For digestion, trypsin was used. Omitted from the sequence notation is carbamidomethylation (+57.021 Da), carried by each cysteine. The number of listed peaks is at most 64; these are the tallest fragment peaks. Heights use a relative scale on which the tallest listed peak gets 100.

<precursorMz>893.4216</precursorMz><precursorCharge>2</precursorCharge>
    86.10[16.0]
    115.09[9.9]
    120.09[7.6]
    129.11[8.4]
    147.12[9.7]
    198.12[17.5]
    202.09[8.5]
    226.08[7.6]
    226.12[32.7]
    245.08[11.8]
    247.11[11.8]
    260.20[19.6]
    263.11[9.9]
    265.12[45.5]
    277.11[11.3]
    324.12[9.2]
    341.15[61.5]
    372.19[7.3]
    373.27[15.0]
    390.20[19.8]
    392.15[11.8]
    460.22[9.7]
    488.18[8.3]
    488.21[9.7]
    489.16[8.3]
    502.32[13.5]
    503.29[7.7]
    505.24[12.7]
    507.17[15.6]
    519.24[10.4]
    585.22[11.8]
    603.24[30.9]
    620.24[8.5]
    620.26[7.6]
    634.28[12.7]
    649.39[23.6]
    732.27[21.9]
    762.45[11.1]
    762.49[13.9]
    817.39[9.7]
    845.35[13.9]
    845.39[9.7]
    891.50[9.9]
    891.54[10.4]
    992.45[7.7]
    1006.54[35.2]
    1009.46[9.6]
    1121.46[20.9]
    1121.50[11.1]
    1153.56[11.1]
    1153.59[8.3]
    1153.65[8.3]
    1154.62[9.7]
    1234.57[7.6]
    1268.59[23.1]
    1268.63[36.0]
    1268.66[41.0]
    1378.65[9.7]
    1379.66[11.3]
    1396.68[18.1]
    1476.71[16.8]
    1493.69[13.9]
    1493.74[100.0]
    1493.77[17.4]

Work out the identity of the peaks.
260.20 -> y2 | 373.27 -> y3 | 502.32 -> y4 | 649.39 -> y5 | 762.49 -> y6 | 891.50 -> y7 | 1006.54 -> y8 | 1153.59 -> y9 | 1268.63 -> y10 | 1396.68 -> y11 | 1493.74 -> y12 | 1378.65 -> y11-H2O | 1379.66 -> y11-NH3 | 1476.71 -> y12-NH3 | 265.12 -> a2 | 341.15 -> internal PQD | 372.19 -> internal ELF-H2O | 390.20 -> internal ELF | 488.21 -> internal PQDF | 503.29 -> internal LFEI | 507.17 -> internal DFDE | 519.24 -> internal ELFE | 603.24 -> internal PQDFD

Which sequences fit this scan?
EYPQDFDELFEILK
Reliability: 99%

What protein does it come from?
Uncharacterized protein (BCM300_00756, A0A238GV27, Helicobacter pylori), residues 66 to 79 (shared; other genes: 5).

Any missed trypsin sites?
The peptide contains none.

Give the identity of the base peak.
The ion y12 accounts for m/z 1493.74: the last 12 residues (PQDFDELFEILK), charge 1+.

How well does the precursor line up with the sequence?
Referenced to the computed m/z of 893.4327, the error is -12.4 ppm.